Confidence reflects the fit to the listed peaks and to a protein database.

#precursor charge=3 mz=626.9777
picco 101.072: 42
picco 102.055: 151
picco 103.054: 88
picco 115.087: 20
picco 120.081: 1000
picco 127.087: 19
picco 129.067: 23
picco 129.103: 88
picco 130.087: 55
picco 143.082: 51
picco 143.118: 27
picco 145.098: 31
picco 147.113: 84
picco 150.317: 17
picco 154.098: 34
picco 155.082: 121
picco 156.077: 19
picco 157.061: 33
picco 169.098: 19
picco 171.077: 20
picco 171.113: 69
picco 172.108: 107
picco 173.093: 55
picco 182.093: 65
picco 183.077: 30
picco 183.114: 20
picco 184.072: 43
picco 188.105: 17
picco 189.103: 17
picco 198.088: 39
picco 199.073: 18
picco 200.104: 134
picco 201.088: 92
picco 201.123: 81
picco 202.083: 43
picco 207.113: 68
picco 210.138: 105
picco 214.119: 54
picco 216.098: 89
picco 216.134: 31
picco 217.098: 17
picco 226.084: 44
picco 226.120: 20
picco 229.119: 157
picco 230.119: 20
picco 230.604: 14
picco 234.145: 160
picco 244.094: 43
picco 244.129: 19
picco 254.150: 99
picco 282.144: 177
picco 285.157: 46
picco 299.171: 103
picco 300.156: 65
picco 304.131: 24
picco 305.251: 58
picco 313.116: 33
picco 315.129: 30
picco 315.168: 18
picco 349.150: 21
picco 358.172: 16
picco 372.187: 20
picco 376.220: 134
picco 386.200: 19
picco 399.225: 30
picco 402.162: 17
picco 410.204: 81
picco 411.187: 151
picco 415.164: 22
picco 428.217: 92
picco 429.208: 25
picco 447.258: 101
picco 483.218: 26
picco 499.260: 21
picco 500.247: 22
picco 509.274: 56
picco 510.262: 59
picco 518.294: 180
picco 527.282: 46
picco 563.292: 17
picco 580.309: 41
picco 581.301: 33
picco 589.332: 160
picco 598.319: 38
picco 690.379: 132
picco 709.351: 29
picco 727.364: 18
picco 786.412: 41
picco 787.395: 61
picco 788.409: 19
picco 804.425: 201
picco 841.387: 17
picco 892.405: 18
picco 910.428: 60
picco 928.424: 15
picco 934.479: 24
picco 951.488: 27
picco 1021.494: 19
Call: QAVEVAENSFNTAAAAASK (almost certain, 99%)
Modifications: none
Theoretical neutral mass: 1877.9119 Da
Error: -0.3 ppm
Share of listed intensity explained: 84%
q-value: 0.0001
Observed mass: 1877.911 Da
Fragment assignments: 101.072 -> a1; 102.055 -> imm E; 115.087 -> AA-CO internal; 120.081 -> imm F; 129.103 -> y1-H2O; 130.087 -> y1-NH3; 143.082 -> AA internal; 143.118 -> AV-CO internal; 145.098 -> TA-CO internal; 147.113 -> y1; 155.082 -> TA-H2O internal; 171.113 -> AV internal; 172.108 -> a2; 173.093 -> TA internal; 182.093 -> b2-H2O; 183.077 -> b2-NH3; 184.072 -> NS-H2O internal; 188.105 -> NT-CO internal; 198.088 -> NT-H2O internal; 200.104 -> b2; 201.088 -> AE internal; 201.123 -> VE-CO internal; 202.083 -> NS internal; 214.119 -> AAA internal; 216.098 -> NT internal; 216.134 -> y2-H2O; 226.084 -> EN-H2O internal; 226.120 -> TAA-H2O internal; 229.119 -> VE internal; 234.145 -> y2; 244.094 -> EN internal; 244.129 -> TAA internal; 282.144 -> b3-NH3; 285.157 -> AAAA internal; 299.171 -> b3; 300.156 -> AVE internal; 315.129 -> AEN internal; 315.168 -> TAAA internal; 349.150 -> NSF internal; 358.172 -> NTAA internal; 376.220 -> y4; 399.225 -> AVEV internal; 402.162 -> AENS internal; 410.204 -> b4-H2O; 411.187 -> b4-NH3; 428.217 -> b4; 447.258 -> y5; 509.274 -> b5-H2O; 510.262 -> b5-NH3; 518.294 -> y6; 527.282 -> b5; 580.309 -> b6-H2O; 581.301 -> b6-NH3; 589.332 -> y7; 598.319 -> b6; 690.379 -> y8; 709.351 -> b7-H2O; 727.364 -> b7; 786.412 -> y9-H2O; 787.395 -> y9-NH3; 804.425 -> y9; 910.428 -> b9-H2O; 951.488 -> y10; 1021.494 -> y11-NH3

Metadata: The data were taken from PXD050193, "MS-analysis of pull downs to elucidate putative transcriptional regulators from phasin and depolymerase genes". Source species: Cupriavidus necator H16. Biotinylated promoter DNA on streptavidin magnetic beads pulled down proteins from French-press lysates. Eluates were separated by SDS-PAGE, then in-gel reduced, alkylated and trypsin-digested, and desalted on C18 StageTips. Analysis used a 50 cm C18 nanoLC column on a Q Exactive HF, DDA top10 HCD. Experimental condition: strain: Re2058/pCB113 (derived from H16); material: promoter pull-down eluate from crude protein extract; medium: mineral salts medium with canola oil and urea; treatment: promoter DNA pull-down. The protein sample was treated with trypsin for digestion. Mass spectrometer used: Q Exactive HF. Where isotope peaks gave a fragment's charge, it was converted to its singly charged m/z.